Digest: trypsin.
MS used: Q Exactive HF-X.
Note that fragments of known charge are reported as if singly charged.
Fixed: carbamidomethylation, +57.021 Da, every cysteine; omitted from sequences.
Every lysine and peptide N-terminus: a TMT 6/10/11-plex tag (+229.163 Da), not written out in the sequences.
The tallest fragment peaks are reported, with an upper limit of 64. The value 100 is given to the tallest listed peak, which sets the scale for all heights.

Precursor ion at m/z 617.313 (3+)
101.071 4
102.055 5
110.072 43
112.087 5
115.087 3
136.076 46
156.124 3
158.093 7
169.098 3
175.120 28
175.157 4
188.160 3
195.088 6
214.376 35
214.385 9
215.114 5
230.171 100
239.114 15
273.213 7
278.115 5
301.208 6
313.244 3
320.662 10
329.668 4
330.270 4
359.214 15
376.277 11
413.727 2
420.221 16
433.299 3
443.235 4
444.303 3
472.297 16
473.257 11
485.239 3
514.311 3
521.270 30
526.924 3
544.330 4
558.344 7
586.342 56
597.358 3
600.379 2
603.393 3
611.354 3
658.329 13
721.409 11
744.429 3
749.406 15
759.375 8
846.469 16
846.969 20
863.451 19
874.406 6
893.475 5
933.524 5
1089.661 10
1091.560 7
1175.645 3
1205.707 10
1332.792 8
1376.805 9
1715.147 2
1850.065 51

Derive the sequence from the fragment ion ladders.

Precursor m/z = 617.313, charge = 3+, neutral mass = 1848.917 Da.

From the C-terminus, the y series, with water plus one proton (19.018) as its origin:
y1 175.120: +156.102 = R
y ion 420.221: +245.101 = possibly M + N (order not shown)
y ion 521.270: +101.049 = T
y ion 658.329: +137.059 = H
y ion 759.375: +101.046 = T
y ion 874.406: +115.031 = D
Taking the last y ion from MH+ leaves 975.52 = a gap, not read here

Take a proton (1.007) as the start and read the b series from the N-terminus:
b1 359.214: +358.207 = E with the terminal +229.16
b2 472.297: +113.083 = L/I
b3 586.342: +114.045 = N
b4 749.406: +163.064 = Y
b5 863.451: +114.045 = N
b7 1091.560: +228.109 = possibly D + L/I, or E + V, or M + P (order not shown)

Joining the ladders at b 863.451 and y 874.406: 113.07 = L/I

Partial sequence: ELNYNLDTHT{245.101}R. Each L may be isoleucine.

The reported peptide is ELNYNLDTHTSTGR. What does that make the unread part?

245.101 Da is STG, whose residues add up to 245.101.
Its calculated mass is 1848.917 Da, and the precursor gives 1848.917.

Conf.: 0.99
Fragment matches:
ion	m/z
E immonium	102.055
H immonium	110.072
R-NH3 immonium	112.087
Y immonium	136.076
y1-NH3	158.093
y1	175.120
y2-NH3	215.114
intact tag	230.171
internal TH	239.114
internal NY	278.115
y6-H2O 2+	320.662
y6 2+	329.668
b1	359.214
y4	420.221
a2	444.303
b2	472.297
y9-H2O 2+	485.239
y5	521.270
a3	558.344
b3	586.342
y6	658.329
a4	721.409
b4	749.406
y7	759.375
b5	863.451
y8	874.406
b7	1091.560